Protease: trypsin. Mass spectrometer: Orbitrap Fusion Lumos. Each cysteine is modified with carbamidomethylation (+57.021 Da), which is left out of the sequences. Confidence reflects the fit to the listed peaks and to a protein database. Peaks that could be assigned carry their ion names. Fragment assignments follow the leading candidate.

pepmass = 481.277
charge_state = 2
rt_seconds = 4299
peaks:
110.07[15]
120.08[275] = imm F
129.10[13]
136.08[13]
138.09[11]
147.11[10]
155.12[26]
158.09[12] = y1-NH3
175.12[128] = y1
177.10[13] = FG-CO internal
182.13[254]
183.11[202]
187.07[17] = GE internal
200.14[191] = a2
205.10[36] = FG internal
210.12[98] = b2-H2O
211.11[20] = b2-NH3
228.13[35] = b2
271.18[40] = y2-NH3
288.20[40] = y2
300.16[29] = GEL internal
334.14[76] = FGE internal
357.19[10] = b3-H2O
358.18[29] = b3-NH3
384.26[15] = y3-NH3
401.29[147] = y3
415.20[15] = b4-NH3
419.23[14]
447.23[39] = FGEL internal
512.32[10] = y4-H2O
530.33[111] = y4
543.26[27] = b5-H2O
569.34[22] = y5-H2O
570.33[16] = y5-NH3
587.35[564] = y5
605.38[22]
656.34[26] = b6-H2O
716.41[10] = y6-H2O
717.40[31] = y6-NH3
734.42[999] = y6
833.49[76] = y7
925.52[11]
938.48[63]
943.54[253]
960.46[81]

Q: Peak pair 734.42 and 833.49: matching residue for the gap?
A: A residue mass of 99.07, that of valine (V), matches the observed gap of 99.07.

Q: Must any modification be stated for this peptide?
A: None.

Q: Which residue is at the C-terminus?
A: Arginine (R).

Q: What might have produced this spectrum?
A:
1. QVFGELIR, 99%

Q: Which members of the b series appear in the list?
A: b2.

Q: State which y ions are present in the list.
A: y1, y2, y3, y4, y5, y6 and y7.

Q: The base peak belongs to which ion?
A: The signal at m/z 734.42 is annotated y6: the last 6 residues (FGELIR), charge 1+.